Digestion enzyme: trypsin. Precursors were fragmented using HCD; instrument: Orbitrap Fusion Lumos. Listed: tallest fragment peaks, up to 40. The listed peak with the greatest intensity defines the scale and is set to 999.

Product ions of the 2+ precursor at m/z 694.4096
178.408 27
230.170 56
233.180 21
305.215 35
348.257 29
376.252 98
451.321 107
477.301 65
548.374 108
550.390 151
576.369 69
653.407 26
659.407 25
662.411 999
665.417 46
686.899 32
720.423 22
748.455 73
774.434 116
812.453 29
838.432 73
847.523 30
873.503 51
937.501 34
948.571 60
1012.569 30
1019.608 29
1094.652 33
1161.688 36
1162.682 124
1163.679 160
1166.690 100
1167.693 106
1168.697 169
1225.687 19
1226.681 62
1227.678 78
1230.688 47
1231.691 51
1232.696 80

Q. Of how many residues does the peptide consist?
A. Residue count: 7.

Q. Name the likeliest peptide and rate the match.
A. [+304.2071]-ATVM[+15.9949]DVK[+304.2071]
Confidence: firm

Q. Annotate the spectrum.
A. {"451.321": "y_1", "550.390": "y_2", "665.417": "y_3", "812.453": "y_4", "1012.569": "y_6", "376.252": "b_1", "477.301": "b_2", "576.369": "b_3", "838.432": "b_5", "937.501": "b_6", "748.455": "y_4-CH4SO", "847.523": "y_5-CH4SO", "948.571": "y_6-CH4SO", "659.407": "b_4-CH4SO", "774.434": "b_5-CH4SO", "873.503": "b_6-CH4SO", "348.257": "a_1", "548.374": "a_3", "662.411": "p-CH4SO^2", "305.215": "whole tag"}

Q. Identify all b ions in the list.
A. b1, b2, b3, b5 and b6.

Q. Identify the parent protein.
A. Replication protein A 70 kDa DNA-binding subunit (RPA1, P27694), residues 589 to 595.

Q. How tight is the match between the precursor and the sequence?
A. Calculated m/z 694.4092 implies an error of +0.6 ppm.